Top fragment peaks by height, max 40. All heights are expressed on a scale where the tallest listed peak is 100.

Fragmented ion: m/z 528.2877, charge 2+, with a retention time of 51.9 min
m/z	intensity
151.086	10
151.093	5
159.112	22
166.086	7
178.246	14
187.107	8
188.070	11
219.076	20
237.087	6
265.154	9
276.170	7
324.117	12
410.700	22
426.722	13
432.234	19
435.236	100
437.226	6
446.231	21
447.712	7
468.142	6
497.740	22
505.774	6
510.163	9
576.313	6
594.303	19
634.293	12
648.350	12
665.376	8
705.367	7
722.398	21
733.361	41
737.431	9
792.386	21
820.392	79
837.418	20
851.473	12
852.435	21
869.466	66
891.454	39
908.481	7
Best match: SVFKKFNW (99%)
Formula: C53H74N12O11 | Calculated mass: 1054.5600 Da | Error: +0.8 ppm | Bonds covered: 5 of 7 | Neutral mass: 1054.561 Da | Residues the ladder does not order: S1-V2, K5-F6
Marked peaks:
m/z 594.303: y4
m/z 722.398: y5
m/z 869.466: y6
m/z 435.236: y6^2+
m/z 187.107: b2
m/z 737.431: b6
m/z 851.473: b7
m/z 705.367: y5-NH3
m/z 852.435: y6-NH3
m/z 426.722: y6-NH3^2+
m/z 159.112: a2

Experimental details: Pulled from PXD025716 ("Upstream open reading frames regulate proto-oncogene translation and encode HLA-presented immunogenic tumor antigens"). organism=Homo sapiens. Sample conditions: material: CD34-enriched hematopoietic progenitor cells from mobilized blood; clinical group: benign (no hematological malignancy); extract: HLA class I peptides (W6/32 immunoaffinity); method: nano-LC-MS/MS, Orbitrap Fusion Lumos, CID, positive. Protease treatment was omitted before the peptides were measured. Ion dissociation was performed by CID.